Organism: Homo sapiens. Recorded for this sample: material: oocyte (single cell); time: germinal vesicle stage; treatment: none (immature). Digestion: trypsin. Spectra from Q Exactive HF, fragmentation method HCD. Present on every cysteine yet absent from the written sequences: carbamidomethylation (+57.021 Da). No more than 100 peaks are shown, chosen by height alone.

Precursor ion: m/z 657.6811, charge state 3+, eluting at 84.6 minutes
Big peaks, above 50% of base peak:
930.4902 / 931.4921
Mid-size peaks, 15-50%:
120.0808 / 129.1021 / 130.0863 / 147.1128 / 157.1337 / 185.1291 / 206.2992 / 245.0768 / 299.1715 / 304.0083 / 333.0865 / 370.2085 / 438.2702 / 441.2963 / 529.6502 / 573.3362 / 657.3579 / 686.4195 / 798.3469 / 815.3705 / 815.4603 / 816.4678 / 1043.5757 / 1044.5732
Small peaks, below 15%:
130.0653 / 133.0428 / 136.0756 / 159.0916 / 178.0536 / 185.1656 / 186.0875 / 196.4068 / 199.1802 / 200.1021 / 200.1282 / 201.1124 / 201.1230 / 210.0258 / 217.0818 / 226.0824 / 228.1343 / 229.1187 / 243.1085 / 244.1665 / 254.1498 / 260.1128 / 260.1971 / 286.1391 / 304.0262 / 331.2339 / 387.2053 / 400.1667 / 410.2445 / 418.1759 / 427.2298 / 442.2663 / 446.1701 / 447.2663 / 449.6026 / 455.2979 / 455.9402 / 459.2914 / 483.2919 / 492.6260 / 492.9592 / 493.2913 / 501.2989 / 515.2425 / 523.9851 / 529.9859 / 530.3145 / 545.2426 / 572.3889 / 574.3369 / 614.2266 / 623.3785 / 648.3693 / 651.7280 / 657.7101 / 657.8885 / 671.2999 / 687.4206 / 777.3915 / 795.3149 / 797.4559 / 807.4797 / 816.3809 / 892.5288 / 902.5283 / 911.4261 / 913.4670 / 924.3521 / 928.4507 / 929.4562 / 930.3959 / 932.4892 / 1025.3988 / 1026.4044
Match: ALNALCDGLIDELNQALK (confident)
Chemical formula: C84H143N23O29S | Precursor error: +3.6 ppm | Explained intensity: 62% | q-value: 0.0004 | Protein: Enoyl-CoA hydratase, mitochondrial (ECHS1, P30084) | Location: 57-74 | Organism: Homo sapiens | Precursor neutral mass: 1970.021 Da
Fragment annotation: y1-H2O (129.1021) | y1-NH3 (130.0863) | imm(C(cam)) (133.0428) | y1 (147.1128) | a2 (157.1337) | b2 (185.1291) | int. NA (186.0875) | int. QA (200.1021) | int. ID-CO (201.1230) | int. DE-CO (217.0818) | int. LN (228.1343) | int. ID (229.1187) | int. NQ (243.1085) | int. DE (245.0768) | y2 (260.1971) | int. DGL (286.1391) | b3 (299.1715) | y3 (331.2339) | int. CDG (333.0865) | b4 (370.2085) | int. LNQA (427.2298) | y4-NH3 (442.2663) | int. LCDG (446.1701) | a5 (455.2979) | y4 (459.2914) | b5 (483.2919) | y5 (573.3362) | y5 iso1 (574.3369) | y6 (686.4195) | y6 iso1 (687.4206) | y7-H2O (797.4559) | b8-NH3 (798.3469) | b8 (815.3705) | y7 (815.4603) | b8 iso1 (816.3809) | y7 iso1 (816.4678) | b9-NH3 (911.4261) | y8-NH3 (913.4670) | b9 (928.4507) | b9 iso1 (929.4562) | y8 (930.4902) | y8 iso1 (931.4921) | y8 iso2 (932.4892) | y9 (1043.5757) | y9 iso1 (1044.5732)